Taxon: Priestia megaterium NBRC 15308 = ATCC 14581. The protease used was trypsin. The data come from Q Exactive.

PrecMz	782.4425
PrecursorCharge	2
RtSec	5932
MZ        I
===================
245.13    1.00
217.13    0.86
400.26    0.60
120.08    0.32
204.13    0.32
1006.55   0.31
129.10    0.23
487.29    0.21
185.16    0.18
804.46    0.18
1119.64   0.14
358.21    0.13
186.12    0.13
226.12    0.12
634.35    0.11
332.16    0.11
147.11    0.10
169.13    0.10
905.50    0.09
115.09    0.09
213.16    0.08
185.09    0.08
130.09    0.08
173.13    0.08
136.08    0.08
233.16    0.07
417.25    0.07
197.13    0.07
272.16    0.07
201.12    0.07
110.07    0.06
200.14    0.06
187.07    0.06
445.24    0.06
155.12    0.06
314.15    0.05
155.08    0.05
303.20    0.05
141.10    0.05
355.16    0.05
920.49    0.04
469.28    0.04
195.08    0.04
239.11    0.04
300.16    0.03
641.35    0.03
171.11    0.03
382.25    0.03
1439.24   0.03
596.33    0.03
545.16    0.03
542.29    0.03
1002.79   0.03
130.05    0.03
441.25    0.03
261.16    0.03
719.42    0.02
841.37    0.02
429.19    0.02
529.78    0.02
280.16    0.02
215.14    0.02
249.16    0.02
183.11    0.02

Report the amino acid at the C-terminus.
Lysine (K)

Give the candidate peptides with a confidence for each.
  LSPFITTGLFSPVGK, probability 99%

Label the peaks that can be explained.
400.26: y4
120.08: Imm-F
204.13: y2
1006.55: y10
129.10: y1-H2O
487.29: y5
804.46: y8
1119.64: y11
358.21: internal PFI
186.12: y2-H2O
634.35: y6
332.16: internal SPF
147.11: y1
905.50: y9
130.09: y1-NH3
173.13: a2
417.25: a4
272.16: internal TGL
201.12: b2
445.24: b4
314.15: internal SPF-H2O
303.20: y3
469.28: y5-H2O
382.25: y4-H2O
280.16: b3-H2O
183.11: b2-H2O

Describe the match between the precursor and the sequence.
Calculated m/z 782.4427 implies an error of -0.2 ppm.

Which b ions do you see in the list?
b2 and b4.

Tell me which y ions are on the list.
y1, y2, y3, y4, y5, y6, y8, y9, y10 and y11.

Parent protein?
Coproporphyrinogen III oxidase (hemG, A0A0B6AN05), residues 118 to 132.